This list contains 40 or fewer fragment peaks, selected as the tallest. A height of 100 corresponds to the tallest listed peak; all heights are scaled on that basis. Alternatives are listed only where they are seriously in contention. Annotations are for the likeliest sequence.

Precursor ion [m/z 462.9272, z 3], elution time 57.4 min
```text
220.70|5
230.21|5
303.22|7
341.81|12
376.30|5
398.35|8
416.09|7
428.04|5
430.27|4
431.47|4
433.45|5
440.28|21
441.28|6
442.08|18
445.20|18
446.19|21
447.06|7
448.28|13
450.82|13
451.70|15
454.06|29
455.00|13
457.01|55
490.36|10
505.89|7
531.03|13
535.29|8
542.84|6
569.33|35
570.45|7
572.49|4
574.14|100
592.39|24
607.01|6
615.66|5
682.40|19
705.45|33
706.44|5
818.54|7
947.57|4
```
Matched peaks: {"y3^2": 220.70, "y2": 303.22, "y5^2": 341.81, "y6^2": 398.35, "y3": 440.28, "y3+i": 441.28, "b2": 445.20, "precursor-H2O^3": 457.01, "b7^2": 542.84, "y4": 569.33, "y4+i": 570.45, "b3": 592.39, "b8^2": 607.01, "y5": 682.40, "b4": 705.45, "b4+i": 706.44, "b5": 818.54, "b6": 947.57}
Potential peptides:
#1 [TMT6plex]-QSFLIEHQR 99%
Elemental formula: C59[13C]4H100N17[15N]O17; Calculated monoisotopic mass: 1385.7618 Da; Explained intensity: 47%; Protein match: Zinc finger protein 667 (ZNF667, Q5HYK9); Protein's organism: Homo sapiens; Precursor neutral mass: 1385.760 Da; Residues the ladder does not order: Q1-S2

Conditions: Taxon: Homo sapiens. The peptides result from digestion with trypsin. The instrument was Orbitrap Fusion Lumos, and the fragmentation method was CID. Fragment m/z values are accurate only to about 0.5.